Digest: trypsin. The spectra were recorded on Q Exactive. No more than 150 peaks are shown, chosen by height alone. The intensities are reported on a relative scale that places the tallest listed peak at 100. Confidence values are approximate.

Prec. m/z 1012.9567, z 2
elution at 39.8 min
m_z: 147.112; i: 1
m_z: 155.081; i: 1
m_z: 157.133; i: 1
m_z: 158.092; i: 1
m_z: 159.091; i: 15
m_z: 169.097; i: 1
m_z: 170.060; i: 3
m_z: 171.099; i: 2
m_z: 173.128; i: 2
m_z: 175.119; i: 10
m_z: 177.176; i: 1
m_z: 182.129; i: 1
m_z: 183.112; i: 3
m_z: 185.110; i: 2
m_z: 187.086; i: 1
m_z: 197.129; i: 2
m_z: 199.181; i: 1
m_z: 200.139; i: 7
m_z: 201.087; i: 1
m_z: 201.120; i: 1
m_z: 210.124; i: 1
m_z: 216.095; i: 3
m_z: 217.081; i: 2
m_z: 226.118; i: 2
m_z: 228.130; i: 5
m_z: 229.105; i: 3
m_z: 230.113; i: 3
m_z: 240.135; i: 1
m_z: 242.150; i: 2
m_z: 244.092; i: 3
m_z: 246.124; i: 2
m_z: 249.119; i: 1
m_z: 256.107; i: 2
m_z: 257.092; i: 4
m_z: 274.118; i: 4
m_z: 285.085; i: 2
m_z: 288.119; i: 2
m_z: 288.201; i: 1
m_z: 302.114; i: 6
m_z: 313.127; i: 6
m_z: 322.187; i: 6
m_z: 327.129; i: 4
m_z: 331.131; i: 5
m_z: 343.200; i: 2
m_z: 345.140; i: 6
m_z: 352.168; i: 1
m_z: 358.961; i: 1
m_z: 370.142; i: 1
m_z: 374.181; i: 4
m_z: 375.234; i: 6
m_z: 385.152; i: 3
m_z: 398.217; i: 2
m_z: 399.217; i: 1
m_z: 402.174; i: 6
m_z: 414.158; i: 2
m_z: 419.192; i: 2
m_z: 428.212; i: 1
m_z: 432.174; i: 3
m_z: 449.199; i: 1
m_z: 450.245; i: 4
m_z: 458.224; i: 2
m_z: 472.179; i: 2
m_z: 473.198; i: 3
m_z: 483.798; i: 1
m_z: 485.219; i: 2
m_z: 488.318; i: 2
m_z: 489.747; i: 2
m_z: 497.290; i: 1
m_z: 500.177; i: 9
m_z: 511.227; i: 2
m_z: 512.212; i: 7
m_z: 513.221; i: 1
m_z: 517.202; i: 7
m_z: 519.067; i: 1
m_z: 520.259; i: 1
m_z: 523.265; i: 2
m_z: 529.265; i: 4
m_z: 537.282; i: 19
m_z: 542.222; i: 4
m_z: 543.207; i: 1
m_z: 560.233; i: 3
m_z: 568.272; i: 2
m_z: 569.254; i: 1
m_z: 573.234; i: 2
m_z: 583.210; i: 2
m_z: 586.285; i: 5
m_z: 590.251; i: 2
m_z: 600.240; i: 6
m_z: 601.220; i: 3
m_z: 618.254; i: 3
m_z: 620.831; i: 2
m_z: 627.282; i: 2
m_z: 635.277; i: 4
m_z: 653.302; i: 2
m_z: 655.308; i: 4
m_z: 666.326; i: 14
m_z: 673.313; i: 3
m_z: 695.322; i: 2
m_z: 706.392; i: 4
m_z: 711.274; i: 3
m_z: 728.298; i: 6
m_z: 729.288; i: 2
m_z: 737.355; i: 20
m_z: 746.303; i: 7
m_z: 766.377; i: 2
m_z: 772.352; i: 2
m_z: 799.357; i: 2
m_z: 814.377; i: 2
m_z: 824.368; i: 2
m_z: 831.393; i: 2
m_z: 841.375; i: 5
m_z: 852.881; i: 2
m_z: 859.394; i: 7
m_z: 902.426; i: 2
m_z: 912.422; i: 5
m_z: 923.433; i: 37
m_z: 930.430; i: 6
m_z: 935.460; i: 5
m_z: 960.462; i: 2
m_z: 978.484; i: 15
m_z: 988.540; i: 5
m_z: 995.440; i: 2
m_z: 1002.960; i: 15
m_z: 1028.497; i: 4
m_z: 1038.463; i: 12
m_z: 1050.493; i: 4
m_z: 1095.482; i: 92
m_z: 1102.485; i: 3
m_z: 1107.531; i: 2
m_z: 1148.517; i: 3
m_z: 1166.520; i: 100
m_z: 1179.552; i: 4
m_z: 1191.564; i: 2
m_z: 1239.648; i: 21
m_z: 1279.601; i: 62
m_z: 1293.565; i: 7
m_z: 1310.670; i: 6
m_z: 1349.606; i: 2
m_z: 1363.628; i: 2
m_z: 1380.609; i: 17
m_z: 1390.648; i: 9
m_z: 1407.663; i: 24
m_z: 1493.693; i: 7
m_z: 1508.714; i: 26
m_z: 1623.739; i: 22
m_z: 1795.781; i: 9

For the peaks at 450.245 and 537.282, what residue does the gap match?
For a gap of 87.037, the match is serine (S), with residue mass 87.032.

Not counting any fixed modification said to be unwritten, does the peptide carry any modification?
No, none.

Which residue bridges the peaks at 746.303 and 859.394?
The difference is 113.091, which corresponds to leucine or isoleucine (L/I), residue mass 113.084.

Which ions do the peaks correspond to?
175.119 -> y_1 +R, 322.187 -> y_2 +F, 450.245 -> y_3 +Q, 537.282 -> y_4 +S, 666.326 -> y_5 +E, 737.355 -> y_6 +A, 923.433 -> y_7 +W, 1038.463 -> y_8 +D, 1095.482 -> y_9 +G, 1166.520 -> y_10 +A, 1279.601 -> y_11 +L, 1407.663 -> y_12 +Q, 1508.714 -> y_13 +T, 1623.739 -> y_14 +D, 274.118 -> b_2 +WS, 402.174 -> b_4 +GA, 517.202 -> b_5 +D, 618.254 -> b_6 +T, 746.303 -> b_7 +Q, 859.394 -> b_8 +L, 930.430 -> b_9 +A, 1102.485 -> b_11 +GD, 158.092 -> y_1-NH3, 1148.517 -> y_10-H2O, 1390.648 -> y_12-NH3, 695.322 -> y_12-H2O^2+, 256.107 -> b_2-H2O, 313.127 -> b_3-H2O, 600.240 -> b_6-H2O, 728.298 -> b_7-H2O, 729.288 -> b_7-NH3, 841.375 -> b_8-H2O, 912.422 -> b_9-H2O, 246.124 -> a_2, 374.181 -> a_4, 831.393 -> a_8, 201.087 -> int(AE), 217.081 -> int(DT), 230.113 -> int(TQ), 242.150 -> int(QL), 244.092 -> int(GAD), 288.119 -> int(ADT), 302.114 -> int(DW), 327.129 -> int(DTQ-H2O), 343.200 -> int(TQL), 345.140 -> int(DTQ), 458.224 -> int(DTQL), 159.091 -> W immonium

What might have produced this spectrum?
WSGADTQLAGDWAESQFR
Reliability: secure
Probable co-eluting peptide: QVWDLSDQDNDSMLSLR/2 at m/z 1011.46, with 288.201 -> y_2, 375.234 -> y_3, 488.318 -> y_4, 706.392 -> y_6, 935.460 -> y_8, 1050.493 -> y_9, 1293.565 -> y_11, 1380.609 -> y_12, 1493.693 -> y_13